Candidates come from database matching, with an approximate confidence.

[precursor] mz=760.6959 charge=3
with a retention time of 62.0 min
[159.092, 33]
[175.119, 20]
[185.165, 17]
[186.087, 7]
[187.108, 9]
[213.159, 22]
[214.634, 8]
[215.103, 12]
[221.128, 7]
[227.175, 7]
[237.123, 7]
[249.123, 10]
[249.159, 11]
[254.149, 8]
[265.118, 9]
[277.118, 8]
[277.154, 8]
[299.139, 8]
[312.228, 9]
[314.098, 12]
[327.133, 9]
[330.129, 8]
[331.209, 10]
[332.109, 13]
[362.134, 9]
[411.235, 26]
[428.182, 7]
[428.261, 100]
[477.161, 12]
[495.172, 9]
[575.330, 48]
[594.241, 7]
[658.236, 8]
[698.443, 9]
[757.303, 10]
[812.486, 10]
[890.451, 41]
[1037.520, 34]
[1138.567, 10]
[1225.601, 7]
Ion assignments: 175.119 = y1+ +R | 331.209 = y3+ +GV | 428.261 = y4+ +P | 214.634 = y4++ | 575.330 = y5+ +F | 890.451 = y7+ +EW | 1037.520 = y8+ +F | 1138.567 = y9+ +T | 1225.601 = y10+ +S | 215.103 = b2+ +VD | 330.129 = b3+ +D | 594.241 = b5+ +TY | 757.303 = b6+ +Y | 411.235 = y4-NH3+ | 187.108 = a2+ | 186.087 = internal AN | 221.128 = internal TF-CO | 237.123 = internal TY-CO | 249.123 = internal TF | 249.159 = internal YI-CO | 254.149 = internal PGV | 265.118 = internal TY | 277.118 = internal FE | 277.154 = internal YI | 299.139 = internal YY-CO | 314.098 = internal DDT-H2O | 327.133 = internal YY | 332.109 = internal DDT | 428.182 = internal TYY | 495.172 = internal DDTY | 159.092 = imm W
Leading candidate: VDDTYYIANSTFEWFPGVR
Assignment confidence: 99%
PTMs: none
Calculated mass: 2279.0535 Da
Precursor error: +5.4 ppm
Intensity explained: 83%
Bond coverage: 12 of 18
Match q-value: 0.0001
Taxon: Roseburia intestinalis
Order not fixed by the main ion series: V1-D2, T4-Y5, I7-N9, E13-W14, G17-V18

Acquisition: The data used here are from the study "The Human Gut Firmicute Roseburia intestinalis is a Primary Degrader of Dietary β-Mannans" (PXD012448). Organism of origin: Roseburia intestinalis L1-82. Conditions of this sample: strain: L1-82; genome: PRJNA30005; medium: YCFA with 0.5% glucose; time: mid-exponential phase. The digestion used trypsin. Run on Q Exactive, fragmented with HCD.